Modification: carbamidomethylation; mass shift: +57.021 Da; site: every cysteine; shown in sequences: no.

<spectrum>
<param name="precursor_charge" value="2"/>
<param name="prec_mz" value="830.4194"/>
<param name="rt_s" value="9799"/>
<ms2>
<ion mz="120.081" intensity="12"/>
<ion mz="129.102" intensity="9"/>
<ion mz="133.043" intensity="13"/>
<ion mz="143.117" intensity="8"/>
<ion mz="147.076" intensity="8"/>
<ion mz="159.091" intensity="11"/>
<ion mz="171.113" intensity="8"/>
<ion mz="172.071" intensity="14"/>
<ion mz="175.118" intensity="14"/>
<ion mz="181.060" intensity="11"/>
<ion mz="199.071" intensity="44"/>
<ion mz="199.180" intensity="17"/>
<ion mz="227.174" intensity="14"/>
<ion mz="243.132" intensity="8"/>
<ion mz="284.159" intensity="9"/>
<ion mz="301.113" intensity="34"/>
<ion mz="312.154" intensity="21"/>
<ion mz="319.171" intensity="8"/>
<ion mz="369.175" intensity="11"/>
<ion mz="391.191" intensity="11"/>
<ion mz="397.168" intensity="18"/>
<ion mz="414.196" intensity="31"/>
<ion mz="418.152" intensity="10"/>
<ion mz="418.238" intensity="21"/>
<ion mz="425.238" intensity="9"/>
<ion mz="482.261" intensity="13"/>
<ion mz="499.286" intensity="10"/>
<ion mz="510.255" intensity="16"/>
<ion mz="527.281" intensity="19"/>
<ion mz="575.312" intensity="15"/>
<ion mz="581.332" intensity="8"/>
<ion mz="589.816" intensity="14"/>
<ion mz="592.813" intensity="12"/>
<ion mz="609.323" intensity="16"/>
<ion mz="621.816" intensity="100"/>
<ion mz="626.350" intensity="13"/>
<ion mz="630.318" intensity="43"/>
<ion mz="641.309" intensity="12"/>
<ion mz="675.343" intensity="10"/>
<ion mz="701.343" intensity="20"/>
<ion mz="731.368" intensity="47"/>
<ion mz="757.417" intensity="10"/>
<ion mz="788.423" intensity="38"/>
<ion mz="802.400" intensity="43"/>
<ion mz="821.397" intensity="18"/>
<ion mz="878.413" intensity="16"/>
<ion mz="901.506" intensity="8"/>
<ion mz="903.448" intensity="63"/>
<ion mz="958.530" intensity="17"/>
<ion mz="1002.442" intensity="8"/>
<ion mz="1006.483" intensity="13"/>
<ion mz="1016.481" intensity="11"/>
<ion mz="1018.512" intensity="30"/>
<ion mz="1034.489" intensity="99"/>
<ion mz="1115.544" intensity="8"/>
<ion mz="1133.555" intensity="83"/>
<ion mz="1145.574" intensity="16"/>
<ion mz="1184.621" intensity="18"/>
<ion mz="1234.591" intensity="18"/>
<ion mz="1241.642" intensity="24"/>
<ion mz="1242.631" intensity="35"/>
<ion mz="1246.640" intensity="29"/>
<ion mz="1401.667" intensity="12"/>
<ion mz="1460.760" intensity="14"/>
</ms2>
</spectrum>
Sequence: GNELLVMTATPDVGSR (99%)
PTMs: none
Mass error: -3.3 ppm
Matched intensity: 52%
Bonds covered: 12 of 15
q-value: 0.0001
Neutral mass: 1658.824 Da
Order taken from the database: G1-N2, P11-D12, G14-S15
Peak annotations: 172.071 [b2], 175.118 [y1], 199.180 [internal LL-CO], 227.174 [internal LL], 243.132 [internal EL], 301.113 [b3], 312.154 [internal PDV], 319.171 [y3], 369.175 [internal PDVG], 397.168 [b4-NH3], 414.196 [b4], 418.238 [y4], 499.286 [a5], 510.255 [b5-NH3], 527.281 [b5], 609.323 [b6-NH3], 626.350 [b6], 630.318 [y6], 731.368 [y7], 802.400 [y8], 903.448 [y9], 1016.481 [y10-H2O], 1034.489 [y10], 1115.544 [y11-H2O], 1133.555 [y11], 1246.640 [y12]

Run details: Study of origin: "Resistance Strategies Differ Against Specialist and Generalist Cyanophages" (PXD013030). Conditions of this sample: organism: Synechococcus; treatment: cyanophage infection. The peptides result from digestion with trypsin. The spectra come from Q Exactive, and fragmentation was by HCD.